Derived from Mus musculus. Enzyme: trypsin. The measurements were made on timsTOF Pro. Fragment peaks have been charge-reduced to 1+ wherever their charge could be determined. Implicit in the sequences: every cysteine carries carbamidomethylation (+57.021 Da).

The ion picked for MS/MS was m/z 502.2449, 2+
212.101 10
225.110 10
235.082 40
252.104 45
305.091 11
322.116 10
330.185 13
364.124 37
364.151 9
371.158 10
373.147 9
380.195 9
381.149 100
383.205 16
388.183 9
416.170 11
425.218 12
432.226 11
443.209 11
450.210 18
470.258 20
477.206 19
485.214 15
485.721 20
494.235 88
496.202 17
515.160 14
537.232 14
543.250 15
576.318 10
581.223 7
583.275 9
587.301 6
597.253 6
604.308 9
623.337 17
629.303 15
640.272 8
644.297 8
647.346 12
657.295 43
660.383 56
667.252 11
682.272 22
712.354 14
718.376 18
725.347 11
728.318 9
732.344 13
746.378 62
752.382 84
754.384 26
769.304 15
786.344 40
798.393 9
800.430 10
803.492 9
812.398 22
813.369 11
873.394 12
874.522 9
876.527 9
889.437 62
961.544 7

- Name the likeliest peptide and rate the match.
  {"NHEIYEAK": "99%"}

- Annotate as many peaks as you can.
  * 623.34 = y5
* 752.38 = y6
* 889.44 = y7
* 381.15 = b3
* 494.24 = b4
* 657.30 = b5
* 786.34 = b6
* 235.08 = b2-17
* 364.12 = b3-17
* 477.21 = b4-17
* 640.27 = b5-17
* 769.30 = b6-17
* 629.30 = a5
* 364.15 = internal YEA
* 543.25 = internal HEIY